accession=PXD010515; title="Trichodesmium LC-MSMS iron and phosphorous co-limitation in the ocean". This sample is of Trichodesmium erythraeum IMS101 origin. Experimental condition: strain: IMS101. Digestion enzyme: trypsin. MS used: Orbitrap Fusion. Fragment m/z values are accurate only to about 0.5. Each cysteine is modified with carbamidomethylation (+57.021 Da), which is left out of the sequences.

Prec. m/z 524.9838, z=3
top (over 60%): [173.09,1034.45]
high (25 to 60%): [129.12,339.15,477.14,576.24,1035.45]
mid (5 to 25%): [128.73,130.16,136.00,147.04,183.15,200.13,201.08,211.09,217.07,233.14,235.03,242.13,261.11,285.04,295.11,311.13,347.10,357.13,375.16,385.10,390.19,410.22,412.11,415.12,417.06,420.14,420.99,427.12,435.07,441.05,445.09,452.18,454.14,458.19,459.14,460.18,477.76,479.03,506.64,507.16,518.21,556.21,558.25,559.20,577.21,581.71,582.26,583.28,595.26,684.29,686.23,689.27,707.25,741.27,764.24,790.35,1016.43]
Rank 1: SIPLKPFTLVGATTK
Conf.: very high, 99%
Competing matches: n/a
Modified residues: none
Intensity explained: 45%
Bonds covered: 9 of 14
From protein: Holliday junction branch migration complex subunit RuvB (ruvB, Q115Z7)
Observed mass: 1571.930 Da
Fragment assignments: 173.09 is a2, 1034.45 is y10, 576.24 is y6, 1035.45 is y10 13C, 477.14 is y5, 129.12 is y1-H2O, 558.25 is y6-H2O, 581.71 is y11++, 459.14 is y5-H2O, 201.08 is b2, 790.35 is y8, 420.14 is y4, 689.27 is y7, 147.04 is y1